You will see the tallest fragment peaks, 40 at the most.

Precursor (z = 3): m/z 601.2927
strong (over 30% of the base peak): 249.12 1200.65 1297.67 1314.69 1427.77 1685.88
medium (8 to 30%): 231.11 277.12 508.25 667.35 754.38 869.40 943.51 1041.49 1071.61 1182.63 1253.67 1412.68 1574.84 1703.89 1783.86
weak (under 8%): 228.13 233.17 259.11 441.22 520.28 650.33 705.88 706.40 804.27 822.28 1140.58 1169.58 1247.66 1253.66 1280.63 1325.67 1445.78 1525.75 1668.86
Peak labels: 508.25 y4, 1041.49 y8, 1169.58 y9, 1412.68 y11, 1525.75 y12, 277.12 b2, 943.51 y8-H3PO4, 1071.61 y9-H3PO4, 1200.65 y10-H3PO4, 1314.69 y11-H3PO4, 1427.77 y12-H3PO4, 754.38 y12-H2O++, 1574.84 y13-H3PO4, 259.11 b2-H2O, 249.12 a2, 228.13 internal LN
Sequence: EFLNEKPRLS[Phospho]FADR [0.99]
Elemental formula: C77H121N22O26P; Intensity explained: 64%; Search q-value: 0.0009; From protein: Protein kinase C theta type (PRKCQ, Q04759); Species: Homo sapiens

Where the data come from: Organism of origin: Homo sapiens. Protein cleavage by trypsin. The measurements were made on Q Exactive HF-X. Fragment peaks have been charge-reduced to 1+ wherever their charge could be determined.